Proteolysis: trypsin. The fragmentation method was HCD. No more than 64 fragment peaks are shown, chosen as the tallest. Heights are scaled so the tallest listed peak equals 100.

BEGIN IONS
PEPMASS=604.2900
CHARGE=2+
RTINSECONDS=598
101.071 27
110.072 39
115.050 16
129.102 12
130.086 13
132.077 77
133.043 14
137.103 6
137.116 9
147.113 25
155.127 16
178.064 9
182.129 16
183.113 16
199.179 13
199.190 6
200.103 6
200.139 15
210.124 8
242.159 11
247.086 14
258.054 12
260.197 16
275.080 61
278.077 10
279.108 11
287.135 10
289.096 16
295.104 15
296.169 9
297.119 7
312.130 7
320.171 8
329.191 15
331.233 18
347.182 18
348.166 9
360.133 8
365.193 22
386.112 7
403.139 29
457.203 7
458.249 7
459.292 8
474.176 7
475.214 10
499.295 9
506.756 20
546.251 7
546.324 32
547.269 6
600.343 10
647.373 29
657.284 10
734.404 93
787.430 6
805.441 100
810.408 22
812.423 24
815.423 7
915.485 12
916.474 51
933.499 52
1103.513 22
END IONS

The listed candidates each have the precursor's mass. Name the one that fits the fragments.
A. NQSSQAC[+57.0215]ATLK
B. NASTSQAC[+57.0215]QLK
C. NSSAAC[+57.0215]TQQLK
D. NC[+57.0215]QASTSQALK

D: NC[+57.0215]QASTSQALK. b and y ions matched in the spectrum: 3 for A, 3 for B, 3 for C and 13 for D.

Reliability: 0.99
Peak annotations:
m/z 147.113: y_1
m/z 260.197: y_2
m/z 331.233: y_3
m/z 459.292: y_4
m/z 546.324: y_5
m/z 647.373: y_6
m/z 734.404: y_7
m/z 805.441: y_8
m/z 933.499: y_9
m/z 547.269: y_10^2+
m/z 275.080: b_2
m/z 403.139: b_3
m/z 474.176: b_4
m/z 129.102: y_1-18
m/z 130.086: y_1-17
m/z 787.430: y_8-18
m/z 915.485: y_9-18
m/z 916.474: y_9-17
m/z 458.249: y_9-18^2+
m/z 258.054: b_2-17
m/z 386.112: b_3-17
m/z 247.086: a_2
m/z 200.103: int(QA)
m/z 287.135: int(QAS)
m/z 289.096: int(C[+57.0215]Q)
m/z 360.133: int(C[+57.0215]QA)
m/z 101.071: imm Q
m/z 133.043: imm C(cam)